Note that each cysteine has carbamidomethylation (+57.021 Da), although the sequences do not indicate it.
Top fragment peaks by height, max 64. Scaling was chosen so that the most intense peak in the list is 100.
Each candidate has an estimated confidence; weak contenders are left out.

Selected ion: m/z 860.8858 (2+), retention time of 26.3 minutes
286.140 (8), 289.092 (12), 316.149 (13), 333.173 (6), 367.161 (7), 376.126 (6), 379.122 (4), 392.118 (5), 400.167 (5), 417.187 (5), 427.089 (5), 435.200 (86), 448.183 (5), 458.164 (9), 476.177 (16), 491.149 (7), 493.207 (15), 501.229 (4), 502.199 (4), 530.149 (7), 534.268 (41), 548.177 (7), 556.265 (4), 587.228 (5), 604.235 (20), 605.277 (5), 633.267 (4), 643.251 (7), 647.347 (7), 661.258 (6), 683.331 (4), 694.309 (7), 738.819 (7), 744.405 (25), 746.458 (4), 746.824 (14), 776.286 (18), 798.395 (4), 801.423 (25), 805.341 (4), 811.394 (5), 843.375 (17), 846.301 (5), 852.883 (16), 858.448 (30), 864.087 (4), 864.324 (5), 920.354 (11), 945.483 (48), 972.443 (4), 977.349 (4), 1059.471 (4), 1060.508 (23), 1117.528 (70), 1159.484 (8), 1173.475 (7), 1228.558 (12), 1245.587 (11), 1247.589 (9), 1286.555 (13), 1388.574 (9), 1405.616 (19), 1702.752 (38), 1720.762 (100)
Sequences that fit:
* IDSCQGDSGGPLVCQK: 99%
PTMs: only the fixed ones
Formula: C68H113N21O27S2
Monoisotopic mass: 1719.7556 Da
Error: +0.8 ppm
Bond coverage: 12 of 15
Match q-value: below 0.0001
Residues whose order the peaks leave open: I1-D2, C14-K16
Peak labels: 316.149 b3, 376.126 int(SCQ), 417.187 y3-H2O, 435.200 y3, 448.183 a4, 458.164 b4-H2O, 476.177 b4, 534.268 y4, 604.235 b5, 633.267 a6, 643.251 b6-H2O, 647.347 y5, 661.258 b6, 694.309 y13-H2O++, 744.405 y6, 746.824 y14++, 776.286 b7, 801.423 y7, 846.301 b8-NH3, 858.448 y8, 945.483 y9, 977.349 b10, 1060.508 y10, 1117.528 y11, 1228.558 y12-NH3, 1245.587 y12, 1286.555 b13, 1388.574 y13-NH3, 1405.616 y13, 1720.762 prec

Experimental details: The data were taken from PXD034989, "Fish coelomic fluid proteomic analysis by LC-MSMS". Protein digestion was performed with trypsin. Data were collected on timsTOF Pro.